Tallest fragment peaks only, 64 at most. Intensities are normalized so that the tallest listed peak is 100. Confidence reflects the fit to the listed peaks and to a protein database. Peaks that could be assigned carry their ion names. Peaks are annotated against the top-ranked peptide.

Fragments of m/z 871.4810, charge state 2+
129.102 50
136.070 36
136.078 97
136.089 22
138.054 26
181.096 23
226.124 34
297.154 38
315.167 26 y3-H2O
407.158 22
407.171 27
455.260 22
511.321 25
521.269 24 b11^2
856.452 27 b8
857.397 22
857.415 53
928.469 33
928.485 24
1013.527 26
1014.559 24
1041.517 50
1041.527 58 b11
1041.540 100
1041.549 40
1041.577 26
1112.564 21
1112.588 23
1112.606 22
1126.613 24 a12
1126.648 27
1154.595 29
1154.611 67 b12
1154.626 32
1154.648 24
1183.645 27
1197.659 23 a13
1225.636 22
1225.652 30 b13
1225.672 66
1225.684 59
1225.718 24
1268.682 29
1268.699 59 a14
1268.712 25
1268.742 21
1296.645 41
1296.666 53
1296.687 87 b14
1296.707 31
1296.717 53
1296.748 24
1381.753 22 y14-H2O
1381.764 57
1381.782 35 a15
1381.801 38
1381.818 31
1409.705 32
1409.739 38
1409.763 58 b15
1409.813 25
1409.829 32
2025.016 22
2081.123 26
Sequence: IAASEDRLGGAIAAINSI (confidence 90%)
Mods: none | Elemental formula: C74H128N22O26 | Theoretical neutral mass: 1740.9370 Da | Precursor error: +6.0 ppm | Backbone bonds with an ion: 6 of 17 | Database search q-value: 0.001 | Protein: Glycosyltransferase 8 domain-containing protein 1 (GLT8D1, Q68CQ7) | Location: 70-87 | Taxon: Homo sapiens | Precursor neutral mass: 1740.947 Da | Residues the ladder does not order: I1-L8, G9-A11, N16-I18

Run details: In terms of species, the sample is from Homo sapiens. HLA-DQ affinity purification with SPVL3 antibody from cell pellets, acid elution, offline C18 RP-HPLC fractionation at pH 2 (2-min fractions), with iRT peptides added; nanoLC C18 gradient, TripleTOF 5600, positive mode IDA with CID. No digest: the peptides were measured without adding a protease. Instrument: TripleTOF 5600.